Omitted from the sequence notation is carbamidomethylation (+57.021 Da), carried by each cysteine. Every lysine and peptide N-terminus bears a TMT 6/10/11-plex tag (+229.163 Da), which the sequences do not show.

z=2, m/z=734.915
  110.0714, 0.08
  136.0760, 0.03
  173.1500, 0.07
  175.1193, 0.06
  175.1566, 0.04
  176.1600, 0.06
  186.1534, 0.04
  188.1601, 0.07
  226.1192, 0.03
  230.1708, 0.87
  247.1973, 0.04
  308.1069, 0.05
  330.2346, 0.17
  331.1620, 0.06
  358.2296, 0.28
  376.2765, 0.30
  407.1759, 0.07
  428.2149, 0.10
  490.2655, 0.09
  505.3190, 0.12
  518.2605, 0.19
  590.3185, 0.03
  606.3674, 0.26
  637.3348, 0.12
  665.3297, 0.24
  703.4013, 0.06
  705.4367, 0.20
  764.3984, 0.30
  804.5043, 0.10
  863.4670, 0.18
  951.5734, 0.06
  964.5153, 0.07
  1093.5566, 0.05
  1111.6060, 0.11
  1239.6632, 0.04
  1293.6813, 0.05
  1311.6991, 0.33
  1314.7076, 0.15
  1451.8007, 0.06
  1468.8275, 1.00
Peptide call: QCFVVTEK (confident)
Explained intensity: 78% | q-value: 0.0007 | Measured neutral mass: 1467.815 Da
Annotation:
230.1708  whole tag
308.1069  internal-CF
330.2346  a1
358.2296  b1
376.2765  y1
407.1759  internal-CFV
490.2655  a2
505.3190  y2
518.2605  b2
606.3674  y3
637.3348  a3
665.3297  b3
705.4367  y4
764.3984  b4
804.5043  y5
863.4670  b5
951.5734  y6
964.5153  b6
1093.5566  b7
1111.6060  y7
1468.8275  precursor

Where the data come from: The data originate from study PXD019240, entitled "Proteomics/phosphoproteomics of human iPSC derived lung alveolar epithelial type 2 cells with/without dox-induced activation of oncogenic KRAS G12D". Organism: Homo sapiens. Sample details: strain: iPSC line with NKX2-1 GFP and SFTPC tdTomato reporters; material: iPSC-derived alveolar epithelial type 2 cells; genotype: doxycycline-inducible KRAS G12D in AAVS1; extract: whole proteome; tmt mix: doxycycline vs vehicle. The digestion used trypsin. Spectra were acquired on Q Exactive HF-X. Charge deconvolution was applied to those fragments whose charge was readable.